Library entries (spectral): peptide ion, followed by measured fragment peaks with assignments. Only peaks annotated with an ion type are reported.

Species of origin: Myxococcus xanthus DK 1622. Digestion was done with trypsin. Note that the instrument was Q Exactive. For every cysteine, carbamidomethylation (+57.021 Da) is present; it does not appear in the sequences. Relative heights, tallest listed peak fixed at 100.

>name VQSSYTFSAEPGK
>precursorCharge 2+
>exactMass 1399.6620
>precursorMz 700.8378
m/z,INTENSITY,Ion
101.071,8,Imm-Q
120.081,13,Imm-F
129.103,12,y1-H2O
130.086,8,y1-NH3
136.076,15,Imm-Y
147.113,17,y1
200.139,9,a2
204.134,14,y2
211.108,41,b2-NH3
216.098,9,QS internal
228.134,78,b2
283.175,8,y3-H2O
301.187,100,y3
315.166,14,b3
384.186,8,b4-H2O
412.220,11,y4-H2O
430.229,9,y4
435.189,3,FSAE internal
501.266,7,y5
588.297,15,y6
735.365,10,y7
836.415,18,y8
999.475,10,y9
1086.513,12,y10
1155.522,4,y11-H2O
1173.542,54,y11
1284.577,3,y12-NH3
Reliability: firm

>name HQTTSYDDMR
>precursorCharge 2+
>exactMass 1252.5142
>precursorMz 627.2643
m/z,INTENSITY,Ion
101.072,8,Imm-Q
104.053,2,Imm-M
110.072,100,Imm-H
112.088,2,Imm-R-NH3
136.076,2,Imm-Y
158.092,2,y1-NH3
175.119,15,y1
248.114,7,b2-H2O
249.098,24,b2-NH3
266.125,36,b2
289.133,3,y2-NH3
306.159,73,y2
421.185,6,y3
536.216,2,y4
699.277,3,y5
786.316,7,y6
887.355,11,y7
948.368,7,b8
970.390,4,y8-H2O
988.406,40,y8
1098.450,3,y9-H2O
1099.439,4,y9-NH3
1116.462,16,y9
Reliability: firm